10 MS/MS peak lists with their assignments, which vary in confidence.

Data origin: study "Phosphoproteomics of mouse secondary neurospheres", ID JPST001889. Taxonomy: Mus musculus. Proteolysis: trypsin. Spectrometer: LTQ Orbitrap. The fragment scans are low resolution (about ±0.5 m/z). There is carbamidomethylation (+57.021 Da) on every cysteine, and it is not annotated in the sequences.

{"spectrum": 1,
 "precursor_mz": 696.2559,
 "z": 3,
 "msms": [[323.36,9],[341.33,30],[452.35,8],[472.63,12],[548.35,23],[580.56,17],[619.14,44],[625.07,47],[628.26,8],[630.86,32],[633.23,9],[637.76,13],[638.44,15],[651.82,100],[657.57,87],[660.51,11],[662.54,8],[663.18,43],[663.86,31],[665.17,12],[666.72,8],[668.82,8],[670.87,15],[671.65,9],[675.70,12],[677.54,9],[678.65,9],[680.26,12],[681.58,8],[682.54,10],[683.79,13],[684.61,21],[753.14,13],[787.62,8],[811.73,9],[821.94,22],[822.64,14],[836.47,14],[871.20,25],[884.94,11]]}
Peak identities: y8(2+) at 472.63 | y10(2+) at 580.56 | y11(2+) at 637.76 | prec-H3PO4(3+) at 663.18 | y13(2+) at 753.14 | y14-H3PO4(2+) at 787.62 | b14(2+) at 821.94 | y14(2+) at 836.47
Top hit: CSS(+79.97)S(+79.97)DDDTDVDVEGLRR with an M+1 precursor, 40%; CS(+79.97)SS(+79.97)DDDTDVDVEGLRR with an M+1 precursor, 25%; CS(+79.97)S(+79.97)SDDDTDVDVEGLRR with an M+1 precursor, 5%; anything else, 30%
The doubt is over which residue is modified.
Measured neutral mass: 2085.746 Da (M+1 peak)

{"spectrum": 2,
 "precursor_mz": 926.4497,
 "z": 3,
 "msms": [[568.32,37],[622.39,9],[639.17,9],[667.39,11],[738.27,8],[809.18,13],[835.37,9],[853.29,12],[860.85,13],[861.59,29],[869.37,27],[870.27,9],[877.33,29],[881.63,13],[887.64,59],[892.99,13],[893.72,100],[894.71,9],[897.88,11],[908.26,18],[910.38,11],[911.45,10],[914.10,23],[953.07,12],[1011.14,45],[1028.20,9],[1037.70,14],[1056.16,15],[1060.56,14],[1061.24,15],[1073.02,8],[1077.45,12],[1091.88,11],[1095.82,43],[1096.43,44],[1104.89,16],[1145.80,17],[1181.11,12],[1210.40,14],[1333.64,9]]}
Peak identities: y5 at 568.32 | y6 at 667.39 | y15(2+) at 835.37 | prec-H3PO4(3+) at 893.72 | y18(2+) at 1011.14 | y19(2+) at 1060.56 | b22-H3PO4(2+) or b21(2+) at 1104.89 | y21(2+) at 1145.80 | y22(2+) at 1181.11
Top hit: ESAQAVAVALS(+79.97)PKESSEDTEVPLPNK with an M+1 precursor, 80%; ESAQAVAVALSPKESS(+79.97)EDTEVPLPNK with an M+1 precursor, 5%; anything else, 15%
The doubt is over which residue is modified.
Measured neutral mass: 2776.327 Da (M+1 peak)

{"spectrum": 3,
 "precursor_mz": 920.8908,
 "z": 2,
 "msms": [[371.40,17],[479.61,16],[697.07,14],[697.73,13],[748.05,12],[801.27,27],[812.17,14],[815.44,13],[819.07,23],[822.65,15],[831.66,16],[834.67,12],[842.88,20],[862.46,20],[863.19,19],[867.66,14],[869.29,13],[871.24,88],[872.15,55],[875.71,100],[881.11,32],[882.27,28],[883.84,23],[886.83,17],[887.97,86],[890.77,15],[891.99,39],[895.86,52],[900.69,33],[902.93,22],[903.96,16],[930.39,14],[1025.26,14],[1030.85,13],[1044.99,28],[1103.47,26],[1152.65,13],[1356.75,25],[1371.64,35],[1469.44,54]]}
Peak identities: y4 at 371.40 | b9-H3PO4 at 812.17 | y8 at 815.44 | prec-H3PO4(2+) at 871.24 | y9 at 930.39 | b10 at 1025.26 | y13 at 1356.75 | b14-H3PO4 at 1371.64 | b14 at 1469.44
Top hit: S(+79.97)SASAPDVDDPEAFPALA with an M+1 precursor, 35%; SSAS(+79.97)APDVDDPEAFPALA with an M+1 precursor, 30%; SS(+79.97)ASAPDVDDPEAFPALA with an M+1 precursor, 25%
The doubt is over which residue is modified.
Measured neutral mass: 1839.767 Da (M+1 peak)

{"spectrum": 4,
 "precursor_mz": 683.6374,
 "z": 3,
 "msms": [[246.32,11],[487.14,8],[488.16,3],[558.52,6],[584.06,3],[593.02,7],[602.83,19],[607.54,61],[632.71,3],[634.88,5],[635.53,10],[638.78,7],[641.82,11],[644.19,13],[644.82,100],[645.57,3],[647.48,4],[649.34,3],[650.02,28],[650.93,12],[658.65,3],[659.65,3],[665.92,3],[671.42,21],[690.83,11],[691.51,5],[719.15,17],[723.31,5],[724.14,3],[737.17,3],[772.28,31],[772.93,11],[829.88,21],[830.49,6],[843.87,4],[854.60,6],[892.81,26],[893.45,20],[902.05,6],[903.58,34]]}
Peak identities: y2 at 246.32 | b4-H2O at 487.14 | b4-H2O 13C at 488.16 | y10-H3PO4(2+) at 558.52 | y14(3+) at 602.83 | y10(2+) at 607.54 | y11-H3PO4(2+) at 641.82 | y6-H3PO4 at 671.42 | y11(2+) at 690.83 | y12-H3PO4(2+) at 723.31 | b6-H3PO4 at 737.17 | y12(2+) at 772.28 | y13(2+) at 829.88 | y14-H3PO4(2+) at 854.60 | b14-H2O(2+) at 892.81 | b14(2+) at 902.05 | y14(2+) at 903.58
Top hit: ELFDYS(+79.97)PPLHKS(+79.97)LDAR with an M+1 precursor, 99%
Measured neutral mass: 2047.890 Da (M+1 peak)

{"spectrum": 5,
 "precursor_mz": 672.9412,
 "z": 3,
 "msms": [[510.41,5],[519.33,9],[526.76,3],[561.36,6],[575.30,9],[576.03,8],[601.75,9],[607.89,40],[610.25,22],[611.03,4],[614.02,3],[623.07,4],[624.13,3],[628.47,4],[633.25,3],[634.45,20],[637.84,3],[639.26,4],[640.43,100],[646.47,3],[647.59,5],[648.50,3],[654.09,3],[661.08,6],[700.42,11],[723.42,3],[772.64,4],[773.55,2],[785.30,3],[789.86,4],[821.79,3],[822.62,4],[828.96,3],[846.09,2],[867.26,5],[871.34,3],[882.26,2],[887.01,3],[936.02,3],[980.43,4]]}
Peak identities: b8(2+) at 519.33 | b9-H3PO4(2+) at 526.76 | b14-H2O(3+) or b9(2+) at 575.30 | b10-H3PO4(2+) at 610.25 | prec-H3PO4(3+) at 640.43 | b5 at 654.09 | y6 at 700.42 | y7 at 867.26 | b15-H3PO4(2+) at 887.01 | y8 at 980.43
Top hit: SSRRS(+79.97)SS(+79.97)ELS(+79.97)PEVVEK, 15%; SS(+79.97)RRSSS(+79.97)ELS(+79.97)PEVVEK, 15%; S(+79.97)SRRSSS(+79.97)ELS(+79.97)PEVVEK, 15%; SSRRSS(+79.97)S(+79.97)ELS(+79.97)PEVVEK, 10%; anything else, 45%
The doubt is over which residue is modified.
Measured neutral mass: 2015.802 Da

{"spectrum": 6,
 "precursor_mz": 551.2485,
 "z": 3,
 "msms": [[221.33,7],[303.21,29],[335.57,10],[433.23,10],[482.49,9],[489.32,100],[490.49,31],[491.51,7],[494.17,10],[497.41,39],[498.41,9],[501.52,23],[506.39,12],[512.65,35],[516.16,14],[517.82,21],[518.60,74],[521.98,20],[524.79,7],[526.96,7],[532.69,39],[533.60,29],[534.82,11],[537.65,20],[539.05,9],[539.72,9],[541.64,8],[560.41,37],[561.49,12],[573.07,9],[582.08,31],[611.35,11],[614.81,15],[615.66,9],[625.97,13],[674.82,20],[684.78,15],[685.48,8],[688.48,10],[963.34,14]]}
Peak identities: y2 at 303.21 | b8-H3PO4(2+) at 433.23 | b8(2+) at 482.49 | y4 at 489.32 | y4 13C at 490.49 | b9-H3PO4(2+) at 497.41 | prec-H3PO4(3+) at 518.60 | b10-H3PO4(2+) at 532.69 | y5 at 560.41 | b10-H2O(2+) at 573.07 | b10(2+) at 582.08 | y10(2+) at 614.81 | b12-H3PO4(2+) at 625.97 | b12(2+) at 674.82 | y6 at 688.48 | b8 at 963.34
Top hit: SPAS(+79.97)PKWEQAGEQR with an M+1 precursor, 70%; S(+79.97)PASPKWEQAGEQR with an M+1 precursor, 20%
The doubt is over which residue is modified.
Measured neutral mass: 1650.724 Da (M+1 peak)

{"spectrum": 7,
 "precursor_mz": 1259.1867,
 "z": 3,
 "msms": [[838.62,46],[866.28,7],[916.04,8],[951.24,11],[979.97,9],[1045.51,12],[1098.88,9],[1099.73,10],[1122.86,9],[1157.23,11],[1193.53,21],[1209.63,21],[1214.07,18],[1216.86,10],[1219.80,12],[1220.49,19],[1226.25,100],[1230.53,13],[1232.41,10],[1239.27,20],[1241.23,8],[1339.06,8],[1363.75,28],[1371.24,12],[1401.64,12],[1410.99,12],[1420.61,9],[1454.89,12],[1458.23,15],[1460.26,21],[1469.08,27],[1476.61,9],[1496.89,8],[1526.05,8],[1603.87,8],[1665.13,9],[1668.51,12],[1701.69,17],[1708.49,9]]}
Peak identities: y8 at 838.62 | y17(2+) at 979.97 | y10 at 1098.88 | y20(2+) at 1122.86 | y21-H3PO4(2+) at 1157.23 | b20(2+) at 1216.86 | prec-H3PO4(3+) at 1226.25 | b22(2+) at 1339.06 | b23-H3PO4(2+) at 1363.75 | y24(2+) at 1401.64 | b24-H2O(2+) at 1460.26 | b14 or y15 at 1701.69
Top hit: FTVDLDS(+79.97)DEDFS(+79.97)GLDEKDEDEDFLPLDATPPK with an M+1 precursor, 60%; FT(+79.97)VDLDSDEDFS(+79.97)GLDEKDEDEDFLPLDATPPK with an M+1 precursor, 25%; FT(+79.97)VDLDS(+79.97)DEDFSGLDEKDEDEDFLPLDATPPK with an M+1 precursor, 5%
The doubt is over which residue is modified.
Measured neutral mass: 3774.538 Da (M+1 peak)

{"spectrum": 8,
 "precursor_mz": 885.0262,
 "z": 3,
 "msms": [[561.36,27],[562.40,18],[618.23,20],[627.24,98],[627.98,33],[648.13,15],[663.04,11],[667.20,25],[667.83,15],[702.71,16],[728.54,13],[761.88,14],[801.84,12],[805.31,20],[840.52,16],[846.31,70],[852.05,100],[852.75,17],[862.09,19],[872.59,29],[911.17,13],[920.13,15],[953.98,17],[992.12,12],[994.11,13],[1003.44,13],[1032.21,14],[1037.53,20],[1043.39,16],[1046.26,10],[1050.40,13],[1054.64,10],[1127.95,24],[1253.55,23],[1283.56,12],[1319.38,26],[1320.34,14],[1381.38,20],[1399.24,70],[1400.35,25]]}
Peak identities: y5 at 561.36 | y11(2+) at 627.24 | y6 at 648.13 | y12(2+) at 663.04 | y14(2+) at 761.88 | b14(2+) at 805.31 | prec-H3PO4(3+) at 852.05 | y17-H3PO4(2+) at 920.13 | b17-H3PO4(2+) at 953.98 | b17-H2O(2+) at 994.11 | b9-H3PO4 at 1032.21 | b18-H2O(2+) at 1037.53 | y9 at 1043.39 | b18(2+) or b19-H3PO4(2+) at 1046.26 | y19(2+) at 1054.64 | y20(2+) at 1127.95 | y11 or b22(2+) at 1253.55 | b12 at 1399.24 | b12 13C at 1400.35
Top hit: YAYFNGCSS(+79.97)PTAPLS(+79.97)PMSPPGYK with an M+1 precursor, 30%; YAYFNGCSS(+79.97)PTAPLSPMS(+79.97)PPGYK with an M+1 precursor, 20%; YAYFNGCS(+79.97)SPTAPLS(+79.97)PMSPPGYK with an M+1 precursor, 10%; YAYFNGCSSPTAPLS(+79.97)PMS(+79.97)PPGYK with an M+1 precursor, 10%; anything else, 30%
The doubt is over which residue is modified.
Measured neutral mass: 2652.057 Da (M+1 peak)

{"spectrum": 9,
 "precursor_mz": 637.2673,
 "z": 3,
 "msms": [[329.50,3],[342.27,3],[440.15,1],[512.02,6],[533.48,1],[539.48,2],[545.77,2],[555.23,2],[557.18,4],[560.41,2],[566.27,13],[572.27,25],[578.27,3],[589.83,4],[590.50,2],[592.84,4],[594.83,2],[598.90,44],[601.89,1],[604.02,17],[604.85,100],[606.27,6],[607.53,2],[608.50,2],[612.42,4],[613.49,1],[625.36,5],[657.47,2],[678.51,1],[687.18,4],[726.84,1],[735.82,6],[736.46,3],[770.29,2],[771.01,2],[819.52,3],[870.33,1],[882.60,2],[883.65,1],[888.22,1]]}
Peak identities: b4-H3PO4 at 342.27 | y9(2+) at 512.02 | b11-H3PO4(2+) at 578.27 | y11(2+) at 604.02 | prec-H3PO4(3+) at 604.85 | b6-H3PO4 at 606.27 | y13(2+) at 735.82 | y14(2+) at 819.52
Top hit: SGKS(+79.97)PS(+79.97)PSPTS(+79.97)PGSLRK, 70%; SGKS(+79.97)PS(+79.97)PS(+79.97)PTSPGSLRK, 15%; SGKS(+79.97)PS(+79.97)PSPT(+79.97)SPGSLRK, 5%
The doubt is over which residue is modified.
Measured neutral mass: 1908.780 Da

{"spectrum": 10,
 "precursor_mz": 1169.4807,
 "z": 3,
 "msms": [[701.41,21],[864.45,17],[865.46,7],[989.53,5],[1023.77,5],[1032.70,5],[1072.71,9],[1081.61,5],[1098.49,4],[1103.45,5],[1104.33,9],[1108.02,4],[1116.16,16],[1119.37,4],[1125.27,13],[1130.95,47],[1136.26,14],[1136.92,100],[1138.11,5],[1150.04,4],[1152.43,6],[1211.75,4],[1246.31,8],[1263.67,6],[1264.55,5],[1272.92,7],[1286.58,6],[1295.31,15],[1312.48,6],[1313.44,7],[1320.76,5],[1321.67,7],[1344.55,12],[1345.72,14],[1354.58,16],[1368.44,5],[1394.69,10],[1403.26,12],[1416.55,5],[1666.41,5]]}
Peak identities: y6 at 701.41 | y7 at 864.45 | y7 13C at 865.46 | b17(2+) at 989.53 | b19-H3PO4(2+) at 1032.70 | b19-H2O(2+) at 1072.71 | b19(2+) at 1081.61 | b20-H3PO4(2+) at 1116.16 | y29-H2O(3+) at 1125.27 | prec-H3PO4(3+) at 1136.92 | y21(2+) at 1211.75 | y22-H3PO4(2+) at 1246.31 | b11-NH3 at 1263.67 | b11-NH3 13C at 1264.55 | b23-H3PO4(2+) at 1272.92 | y22(2+) at 1295.31 | b23(2+) at 1321.67 | y11 at 1344.55 | y23(2+) at 1368.44 | b12 at 1394.69 | b24(2+) at 1403.26 | b29(2+) at 1666.41
Top hit: NLNNSNLFS(+79.97)PVNHDSEDLAS(+79.97)PSEYPENGER with an M+1 precursor, 45%; NLNNSNLFS(+79.97)PVNHDSEDLASPS(+79.97)EYPENGER with an M+1 precursor, 20%; NLNNSNLFSPVNHDS(+79.97)EDLAS(+79.97)PSEYPENGER with an M+1 precursor, 10%; anything else, 25%
The doubt is over which residue is modified.
Measured neutral mass: 3505.420 Da (M+1 peak)